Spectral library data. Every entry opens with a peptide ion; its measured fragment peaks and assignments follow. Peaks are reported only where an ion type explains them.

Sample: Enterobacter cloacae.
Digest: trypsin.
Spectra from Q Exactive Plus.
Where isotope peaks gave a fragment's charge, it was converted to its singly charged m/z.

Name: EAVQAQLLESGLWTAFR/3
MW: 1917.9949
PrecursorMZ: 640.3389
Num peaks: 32
159.092 26 W immonium
173.093 5 a2
175.120 13 y1
183.077 4 b2-H2O
200.104 8 QA internal
201.088 11 b2
228.136 7 VQ internal
243.135 6 LE internal
282.146 6 b3-H2O
299.173 5 AVQ internal
305.160 6 y2-NH3
322.188 9 y2
328.163 6 QAQ internal
393.226 18 y3
410.205 10 b4-H2O
428.215 4 b4
481.243 14 b5-H2O
494.274 54 y4
499.254 9 b5
609.300 13 b6-H2O
627.312 18 b6
663.327 9 y5-NH3
680.354 100 y5
722.383 21 b7-H2O
740.397 28 b7
793.439 19 y6
850.460 37 y7
853.480 8 b8
937.492 62 y8
1048.526 14 y9-H2O
1066.536 54 y9
1179.622 15 y10
ID confidence: high, 99%

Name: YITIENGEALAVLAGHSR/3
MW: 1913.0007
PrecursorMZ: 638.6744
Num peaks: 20
136.076 79 Y immonium
175.120 26 y1
187.145 34 IT-CO internal
215.140 18 IT internal
249.160 100 a2
277.156 28 b2
360.196 23 b3-H2O
378.203 13 b3
456.234 36 y4
527.272 43 y5
640.355 65 y6
739.425 48 y7
810.462 82 y8
923.545 40 y9
994.580 39 y10
1180.645 19 y12
1294.697 15 y13
1405.726 12 y14-H2O
1423.728 33 y14
1637.870 10 y16
ID confidence: high, 99%